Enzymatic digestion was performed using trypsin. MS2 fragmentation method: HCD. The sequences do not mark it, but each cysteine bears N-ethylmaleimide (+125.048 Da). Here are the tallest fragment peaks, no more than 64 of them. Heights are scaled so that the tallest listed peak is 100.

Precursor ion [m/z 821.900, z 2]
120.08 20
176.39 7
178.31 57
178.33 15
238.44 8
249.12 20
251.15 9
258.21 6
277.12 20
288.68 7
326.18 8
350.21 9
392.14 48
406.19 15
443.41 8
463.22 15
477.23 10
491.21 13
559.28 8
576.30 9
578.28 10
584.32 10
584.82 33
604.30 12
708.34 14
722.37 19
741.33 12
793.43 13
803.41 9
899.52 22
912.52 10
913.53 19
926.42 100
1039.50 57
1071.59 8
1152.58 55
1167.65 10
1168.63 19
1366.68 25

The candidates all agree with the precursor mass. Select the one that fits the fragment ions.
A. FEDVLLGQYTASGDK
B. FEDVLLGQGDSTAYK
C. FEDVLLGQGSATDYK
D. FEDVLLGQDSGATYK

A = FEDVLLGQYTASGDK. Matched b and y ions: 12 for A, 9 for B, 9 for C and 9 for D.

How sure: very strong
Peaks accounted for: {"immonium F": 120.08, "a(2)": 249.12, "b(2)": 277.12, "b(3)": 392.14, "y(4)": 406.19, "a(4)": 463.22, "y(5)": 477.23, "b(4)": 491.21, "y(6)": 578.28, "b(5)": 604.30, "y(7)": 741.33, "y(9)": 926.42, "y(10)": 1039.50, "y(11)": 1152.58, "y(13)": 1366.68}